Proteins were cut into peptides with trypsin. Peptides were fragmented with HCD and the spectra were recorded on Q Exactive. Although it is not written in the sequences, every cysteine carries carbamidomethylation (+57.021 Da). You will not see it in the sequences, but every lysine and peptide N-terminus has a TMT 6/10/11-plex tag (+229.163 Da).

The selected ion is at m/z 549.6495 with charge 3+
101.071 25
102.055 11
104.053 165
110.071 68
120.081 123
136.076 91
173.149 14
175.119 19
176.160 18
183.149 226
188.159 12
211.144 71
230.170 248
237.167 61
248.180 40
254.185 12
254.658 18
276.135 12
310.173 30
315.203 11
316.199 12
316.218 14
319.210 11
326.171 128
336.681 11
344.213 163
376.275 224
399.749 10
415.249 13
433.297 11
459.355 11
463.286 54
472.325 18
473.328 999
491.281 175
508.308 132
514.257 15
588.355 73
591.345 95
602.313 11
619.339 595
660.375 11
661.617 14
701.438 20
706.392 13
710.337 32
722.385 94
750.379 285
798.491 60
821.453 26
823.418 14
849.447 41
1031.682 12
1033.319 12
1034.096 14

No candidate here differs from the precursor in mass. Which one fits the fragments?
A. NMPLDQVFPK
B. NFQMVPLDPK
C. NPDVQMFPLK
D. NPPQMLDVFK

Choice B (NFQMVPLDPK).

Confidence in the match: 99%
Peaks accounted for:
473.328,y2+
619.339,b3+
750.379,b4+
230.170,tag ion
183.149,internal PL-CO
376.275,y1+
491.281,b2+
104.053,imm(M)
344.213,b1+
326.171,internal PLD
120.081,imm(F)
591.345,a3+
722.385,a4+
588.355,y3+
211.144,internal PL
237.167,y2++
798.491,y5+
463.286,a2+
849.447,b5+
821.453,a5+
101.071,imm(Q)
701.438,y4+
316.218,a1+
276.135,internal FQ
602.313,b3-NH3+
399.749,y5++